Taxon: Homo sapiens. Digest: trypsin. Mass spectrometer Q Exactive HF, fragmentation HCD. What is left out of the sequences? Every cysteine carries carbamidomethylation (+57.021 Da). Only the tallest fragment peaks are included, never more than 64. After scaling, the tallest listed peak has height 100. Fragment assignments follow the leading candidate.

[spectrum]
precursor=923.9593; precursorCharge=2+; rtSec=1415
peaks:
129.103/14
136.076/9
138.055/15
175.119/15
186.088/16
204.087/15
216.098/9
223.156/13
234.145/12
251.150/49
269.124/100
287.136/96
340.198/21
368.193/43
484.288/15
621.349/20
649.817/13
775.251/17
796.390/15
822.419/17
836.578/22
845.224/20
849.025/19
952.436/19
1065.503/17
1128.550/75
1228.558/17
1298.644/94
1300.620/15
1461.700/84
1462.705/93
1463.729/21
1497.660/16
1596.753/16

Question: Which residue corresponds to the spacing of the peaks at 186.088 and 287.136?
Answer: Gap: 101.048 | Match: threonine (T) | Residue mass: 101.048

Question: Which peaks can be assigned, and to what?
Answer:
- 129.103: y_1-H2O
- 136.076: imm. Y
- 186.088: b_2
- 216.098: NT internal
- 223.156: HL-CO internal
- 234.145: y_2
- 251.150: HL internal
- 269.124: b_3-H2O
- 287.136: b_3
- 368.193: b_4-H2O
- 484.288: y_4
- 621.349: y_5
- 822.419: y_15-H2O^2+
- 1128.550: y_10
- 1298.644: y_12
- 1461.700: y_13
- 1462.705: y_13 isotope
- 1596.753: b_15-NH3

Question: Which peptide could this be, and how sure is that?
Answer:
1. ANTVYGLGFSSEHHLSK	99%

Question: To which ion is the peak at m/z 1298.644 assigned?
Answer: m/z 1298.644 is labelled y_12, which refers to the last 12 residues (GLGFSSEHHLSK), charge 1+.